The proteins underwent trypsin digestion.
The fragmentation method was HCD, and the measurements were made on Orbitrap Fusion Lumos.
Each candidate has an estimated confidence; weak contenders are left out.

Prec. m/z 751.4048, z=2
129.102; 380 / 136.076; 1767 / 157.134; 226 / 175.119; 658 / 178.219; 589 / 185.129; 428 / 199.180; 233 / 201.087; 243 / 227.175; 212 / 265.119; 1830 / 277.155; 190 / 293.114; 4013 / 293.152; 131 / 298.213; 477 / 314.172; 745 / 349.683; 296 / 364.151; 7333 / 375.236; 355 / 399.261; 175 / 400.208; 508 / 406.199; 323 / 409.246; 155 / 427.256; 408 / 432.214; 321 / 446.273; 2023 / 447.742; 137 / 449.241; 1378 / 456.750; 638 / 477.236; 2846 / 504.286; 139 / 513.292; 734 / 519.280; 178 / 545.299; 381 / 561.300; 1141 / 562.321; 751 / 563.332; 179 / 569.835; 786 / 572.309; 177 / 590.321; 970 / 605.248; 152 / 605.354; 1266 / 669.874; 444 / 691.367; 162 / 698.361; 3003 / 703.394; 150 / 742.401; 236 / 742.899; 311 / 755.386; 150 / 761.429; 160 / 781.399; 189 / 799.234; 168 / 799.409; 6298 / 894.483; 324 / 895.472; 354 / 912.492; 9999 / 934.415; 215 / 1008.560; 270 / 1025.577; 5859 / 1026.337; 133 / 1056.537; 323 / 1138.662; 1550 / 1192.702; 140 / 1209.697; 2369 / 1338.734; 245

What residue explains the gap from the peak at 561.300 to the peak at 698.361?
The match is histidine (H): gap 137.061, residue mass 137.059.

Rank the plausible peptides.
{"YEALILTHDASIR": "99%"}

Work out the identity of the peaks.
912.492: y(8); 364.151: b(3); 799.409: y(7); 1025.577: y(9); 293.114: b(2); 698.361: y(6); 477.236: b(4); 1209.697: y(11); 446.273: y(4); 265.119: a(2); 136.076: imm(Y); 1138.662: y(10); 449.241: a(4); 605.354: y(11)++; 561.300: y(5); 590.321: b(5); 569.835: y(10)++; 314.172: int(EAL); 513.292: y(9)++; 175.119: y(1); 456.750: y(8)++; 400.208: y(7)++; 298.213: int(ALI); 669.874: y(12)++; 185.129: int(AL); 427.256: int(EALI); 375.236: y(3); 895.472: y(8)-NH3; 894.483: y(8)-H2O; 1056.537: b(9); 742.899: precursor-NH3++; 349.683: y(6)++; 1338.734: y(12); 201.087: int(EA); 742.401: precursor-H2O++; 199.180: int(LI-CO); 157.134: int(AL-CO); 227.175: int(LI); 781.399: y(7)-H2O; 572.309: b(5)-H2O; 504.286: y(9)-H2O++; 447.742: y(8)-H2O++

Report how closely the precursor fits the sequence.
Using the theoretical m/z of 751.4041, one obtains an error of +0.9 ppm.

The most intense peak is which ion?
m/z 912.492 is labelled y(8), which refers to the last 8 residues (LTHDASIR), charge 1+.

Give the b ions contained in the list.
b2, b3, b4, b5 and b9.